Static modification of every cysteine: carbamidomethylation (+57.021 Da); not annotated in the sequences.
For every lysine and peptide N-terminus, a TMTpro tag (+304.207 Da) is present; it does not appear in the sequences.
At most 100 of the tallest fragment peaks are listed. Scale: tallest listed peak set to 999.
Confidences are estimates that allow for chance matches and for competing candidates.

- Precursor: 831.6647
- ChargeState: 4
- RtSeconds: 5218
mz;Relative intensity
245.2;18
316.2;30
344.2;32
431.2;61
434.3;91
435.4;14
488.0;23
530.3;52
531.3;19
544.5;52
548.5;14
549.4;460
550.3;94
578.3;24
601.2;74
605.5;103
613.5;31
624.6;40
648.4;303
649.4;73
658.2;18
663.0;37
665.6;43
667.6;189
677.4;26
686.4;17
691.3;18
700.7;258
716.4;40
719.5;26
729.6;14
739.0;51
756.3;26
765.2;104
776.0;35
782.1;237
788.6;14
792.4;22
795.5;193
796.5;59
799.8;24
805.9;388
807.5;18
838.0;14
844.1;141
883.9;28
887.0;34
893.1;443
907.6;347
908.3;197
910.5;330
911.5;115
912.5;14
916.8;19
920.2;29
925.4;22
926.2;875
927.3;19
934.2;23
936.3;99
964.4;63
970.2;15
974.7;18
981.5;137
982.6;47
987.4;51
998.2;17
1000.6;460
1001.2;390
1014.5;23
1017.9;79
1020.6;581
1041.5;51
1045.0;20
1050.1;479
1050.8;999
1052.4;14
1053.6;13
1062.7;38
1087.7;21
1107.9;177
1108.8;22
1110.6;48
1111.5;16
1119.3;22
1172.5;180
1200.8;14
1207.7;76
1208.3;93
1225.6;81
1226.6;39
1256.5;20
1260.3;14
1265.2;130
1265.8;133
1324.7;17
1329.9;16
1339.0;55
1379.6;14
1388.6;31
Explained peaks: 434.3 [y3 +CVR] | 549.4 [y4 +D] | 648.4 [y5 +V] | 795.5 [y6 +F] | 910.5 [y7 +D] | 981.5 [y8 +A] | 1110.6 [y9 +E] | 1225.6 [y10 +D] | 613.5 [y10^2] | 663.0 [y11^2 +V] | 934.2 [y16^2] | 1062.7 [y18^2 +EQ] | 1119.3 [y19^2 +L] | 719.5 [b4] | 974.7 [b7 +SPA] | 1087.7 [b8 +L] | 765.2 [b12^2] | 907.6 [b14^2 +ER] | 936.3 [b15^2 +G] | 1000.6 [b16^2 +E] | 1050.1 [b17^2 +V] | 1107.9 [b18^2 +D] | 1172.5 [b19^2 +E] | 1265.2 [b21^2 +AD] | 1339.0 [b22^2 +F] | 435.4 [y3 M+1] | 550.3 [y4 M+1] | 649.4 [y5 M+1] | 796.5 [y6 M+1] | 911.5 [y7 M+1] | 982.6 [y8 M+1] | 1111.5 [y9 M+1] | 1226.6 [y10 M+1]
Putative IDs:
* SLDVSPALLEQAERGEVDEADFVDCVR (99%)
Mods: only the fixed ones
Molecular formula: C135[13C]7H228N36[15N]2O51S
Explained intensity: 40%
Bond coverage: 17 of 26
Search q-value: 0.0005
Protein match: Uncharacterized protein (DEJ46_12235, A0A5P2APL6)
Organism: Streptomyces venezuelae
Neutral mass: 3322.630 Da

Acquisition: Derived from Streptomyces venezuelae. Conditions of this sample: strain: NRRL B-65442; material: mycelium from agar colonies; time: 5 days; mixed channels: wild type and mtrA deletion, each on MYM agar and R2YE agar; genome: NZ_CP018074.1. The peptides come from proteins digested with trypsin. Note that the data were acquired on Orbitrap Eclipse with CID fragmentation. Fragment tolerance: 0.5 m/z.